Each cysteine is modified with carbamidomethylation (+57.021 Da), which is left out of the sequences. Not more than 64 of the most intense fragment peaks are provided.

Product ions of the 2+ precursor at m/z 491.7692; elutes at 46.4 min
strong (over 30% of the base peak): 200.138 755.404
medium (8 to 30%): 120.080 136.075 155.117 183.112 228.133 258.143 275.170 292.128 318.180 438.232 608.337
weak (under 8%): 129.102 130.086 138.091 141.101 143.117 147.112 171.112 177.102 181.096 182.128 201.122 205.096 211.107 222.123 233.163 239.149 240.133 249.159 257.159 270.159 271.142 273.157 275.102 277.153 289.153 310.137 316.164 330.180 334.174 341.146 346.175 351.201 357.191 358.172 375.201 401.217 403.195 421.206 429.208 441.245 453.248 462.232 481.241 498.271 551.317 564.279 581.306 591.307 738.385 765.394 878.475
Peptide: NLFGIYQK - 99%
Matched intensity: 71% | Observed mass: 981.524 Da
Assigned peaks:
a_2 200.14
y_6 755.40
y_5 608.34
imm(F) 120.08
y_3 438.23
int. YQ 292.13
imm(Y) 136.08
y_2-NH3 258.14
b_2 228.13
y_2 275.17
int. LFG 318.18
b_3 375.20
y_2-H2O 257.16
y_1-H2O 129.10
y_1 147.11
y_1-NH3 130.09
int. FG-CO 177.10
y_4 551.32
int. GIY 334.17
b_3-H2O 357.19
b_3-NH3 358.17
int. FGIY 481.24
int. FG 205.10
b_2-NH3 211.11
y_6-NH3 738.39
y_5-NH3 591.31
int. IY-CO 249.16
int. GI 171.11
int. GI-CO 143.12
y_3-NH3 421.21
int. GIYQ 462.23
int. IY 277.15

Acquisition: This sample is of Homo sapiens origin. The peptide ions were fragmented by HCD.